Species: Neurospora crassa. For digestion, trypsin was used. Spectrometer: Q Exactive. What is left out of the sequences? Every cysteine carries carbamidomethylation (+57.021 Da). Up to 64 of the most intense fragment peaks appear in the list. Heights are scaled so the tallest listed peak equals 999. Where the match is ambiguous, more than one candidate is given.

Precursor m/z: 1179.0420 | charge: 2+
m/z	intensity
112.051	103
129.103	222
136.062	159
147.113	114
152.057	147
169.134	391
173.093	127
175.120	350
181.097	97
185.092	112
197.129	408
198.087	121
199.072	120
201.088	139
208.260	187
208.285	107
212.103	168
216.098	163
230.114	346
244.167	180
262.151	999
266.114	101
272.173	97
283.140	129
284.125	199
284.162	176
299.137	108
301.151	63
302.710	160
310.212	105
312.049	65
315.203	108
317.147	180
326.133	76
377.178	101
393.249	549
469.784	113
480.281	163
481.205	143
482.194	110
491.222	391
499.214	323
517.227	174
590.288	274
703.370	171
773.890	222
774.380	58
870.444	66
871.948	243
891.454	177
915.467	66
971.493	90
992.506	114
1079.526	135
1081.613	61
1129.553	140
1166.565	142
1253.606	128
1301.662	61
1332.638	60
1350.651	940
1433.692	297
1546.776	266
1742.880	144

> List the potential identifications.
EATQSPVLT(ph)PSSSTSTLVNDSR, 99%

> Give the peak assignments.
169.134: internal-PV-CO | 173.093: a2 | 175.120: y1 | 185.092: internal-SP | 197.129: internal-PV | 198.087: internal-QS-H2O | 201.088: b2 | 212.103: internal-TQ-H2O | 216.098: internal-QS | 230.114: internal-TQ | 262.151: y2 | 283.140: internal-ATQ-H2O | 284.125: b3-H2O | 284.162: internal-SPV | 299.137: internal-TQS-H2O | 301.151: internal-ATQ | 310.212: internal-PVL | 317.147: internal-TQS | 377.178: y3 | 491.222: y4 | 499.214: b5-H2O | 517.227: b5 | 590.288: y5 | 703.370: y6 | 773.890: y15-H3PO4 2+ | 871.948: y17-H3PO4 2+ | 891.454: y8 | 915.467: y18-H3PO4 2+ | 992.506: y9 | 1079.526: y10 | 1166.565: y11 | 1253.606: y12 | 1332.638: y13-H2O | 1350.651: y13 | 1433.692: y14-H3PO4 | 1546.776: y15-H3PO4 | 1742.880: y17-H3PO4

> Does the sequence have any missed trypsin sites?
There are none.

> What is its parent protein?
Serine/threonine-protein phosphatase 2A 56 kDa regulatory subunit (NCU03786, Q7S7P2), residues 39 to 60.

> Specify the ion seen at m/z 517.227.
The peak at m/z 517.227 is the ion b5, which here means the first 5 residues (EATQS), charge 1+.